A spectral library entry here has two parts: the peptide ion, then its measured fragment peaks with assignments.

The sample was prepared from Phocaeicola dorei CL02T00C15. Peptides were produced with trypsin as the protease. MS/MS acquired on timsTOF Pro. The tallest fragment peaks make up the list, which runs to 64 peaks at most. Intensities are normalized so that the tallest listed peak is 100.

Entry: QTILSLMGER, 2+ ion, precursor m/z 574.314
692.339 (100) [y6]
805.422 (97) [y7]
565.307 (84) [parent-H2O²⁺]
607.318 (76)
739.414 (69)
492.225 (67) [y4]
738.413 (60)
918.506 (44) [y8]
593.346 (43)
642.368 (39)
534.306 (36)
450.250 (34)
361.180 (33) [y3]
509.265 (33)
605.303 (32) [y5]
526.295 (32) [b5-NH3]
621.337 (32)
791.427 (32)
532.325 (31)
848.496 (30)
411.199 (30)
451.246 (29) [y8-NH3²⁺]
226.121 (29)
491.243 (24)
720.399 (23)
807.461 (22)
807.441 (22)
525.277 (21)
765.403 (21)
481.245 (21)
383.228 (21)
493.279 (21)
709.422 (21)
690.356 (20)
519.257 (20)
740.404 (20)
299.174 (20)
532.276 (20)
695.425 (20)
932.588 (20)
562.337 (20)
470.244 (20)
661.335 (20)
391.231 (19)
920.539 (19)
537.307 (19)
475.214 (19)
490.303 (19)
613.325 (18)
328.230 (18)
540.272 (18)
591.299 (18)
474.271 (18)
381.225 (18)
244.144 (18)
509.826 (18)
355.184 (18)
604.307 (17)
596.351 (17)
539.311 (17)
817.456 (17)
610.371 (17)
325.187 (17) [b3-H2O]
556.305 (17)
Confidence: 99%

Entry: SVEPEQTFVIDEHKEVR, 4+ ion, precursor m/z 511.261
627.288 (100)
562.809 (76) [y9²⁺]
513.272 (62) [y8²⁺]
563.317 (34)
531.324 (33) [y4]
636.341 (32) [y10²⁺]
912.446 (29) [y7]
355.160 (26) [internal PEQ]
687.370 (21) [y11²⁺ iso1]
686.872 (20) [y11²⁺]
456.729 (19) [y7²⁺]
570.287 (17)
797.907 (17)
753.344 (15) [b7-H2O]
399.216 (15) [y6²⁺]
628.838 (14)
409.205 (14)
438.219 (13)
818.454 (13)
543.244 (13)
368.238 (13)
607.647 (13)
357.174 (13)
396.256 (12)
632.332 (12)
435.225 (12)
609.302 (12)
530.242 (11)
819.426 (11)
755.367 (11)
379.229 (11)
502.225 (11)
538.271 (10)
607.305 (10)
544.235 (10)
793.339 (10)
632.323 (10)
487.250 (10)
670.309 (10) [b6]
631.294 (9)
564.949 (9)
594.297 (9)
494.928 (9)
819.414 (9)
608.346 (9)
227.102 (9)
462.240 (9)
514.299 (9) [y4-NH3]
610.264 (9)
504.220 (9)
585.223 (9)
619.265 (9)
438.257 (8)
600.283 (8)
436.185 (8)
489.254 (8)
555.294 (8)
429.203 (8)
630.984 (8)
274.185 (8) [y2]
802.410 (8)
381.182 (8)
429.560 (8)
806.914 (8) [y13-NH3²⁺]
Confidence: 99%